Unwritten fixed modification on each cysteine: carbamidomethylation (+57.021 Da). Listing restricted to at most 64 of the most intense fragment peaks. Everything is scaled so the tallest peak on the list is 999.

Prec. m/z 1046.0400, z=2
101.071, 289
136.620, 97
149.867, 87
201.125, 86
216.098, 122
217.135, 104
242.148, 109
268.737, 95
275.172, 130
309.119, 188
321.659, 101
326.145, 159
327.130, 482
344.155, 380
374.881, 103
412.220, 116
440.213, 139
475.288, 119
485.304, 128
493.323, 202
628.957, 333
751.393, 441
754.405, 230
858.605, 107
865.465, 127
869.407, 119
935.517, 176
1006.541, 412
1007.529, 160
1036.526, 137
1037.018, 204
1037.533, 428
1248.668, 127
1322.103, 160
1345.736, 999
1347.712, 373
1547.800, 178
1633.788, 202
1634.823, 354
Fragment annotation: y2 275.172, y4 475.288, y6 751.393, y8 935.517, y9 1006.541, y11 1248.668, y12 1345.736, y14 1547.800, y15 1634.823, b2 216.098, b3 344.155, y16-H2O++ 865.465, b3-H2O 326.145, b3-NH3 327.130, b4-NH3 440.213, a1 101.071, precursor-H2O++ 1037.018, precursor-NH3++ 1037.533, int(IS) 201.125, int(QI) 242.148
Interpretation: QSQISSN(deam)PELAAIFESIQK
Probability correct: 0.99
Modified residues: deamidation on N7
Precursor error: +5.9 ppm
From protein: Cullin-associated NEDD8-dissociated protein 1 (CAND1, Q86VP6)
Observed mass: 2090.065 Da
Residues whose order the peaks leave open: Q1-S2, S6-N7, E9-L10, A12-I13, F14-E15, S16-I17, Q18-K19

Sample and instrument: Organism(s): Homo sapiens. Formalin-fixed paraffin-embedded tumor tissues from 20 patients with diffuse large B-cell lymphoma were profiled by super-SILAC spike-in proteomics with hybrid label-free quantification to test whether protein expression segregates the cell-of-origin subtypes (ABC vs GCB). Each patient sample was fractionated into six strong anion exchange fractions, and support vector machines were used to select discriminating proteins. Recorded for this sample: material: formalin-fixed paraffin-embedded tumor tissue; clinical group: diffuse large B-cell lymphoma; mixed: patient tumor and super-SILAC cell line standard; extract: tryptic peptides, strong anion exchange fractionation. Fragment ions were generated by HCD.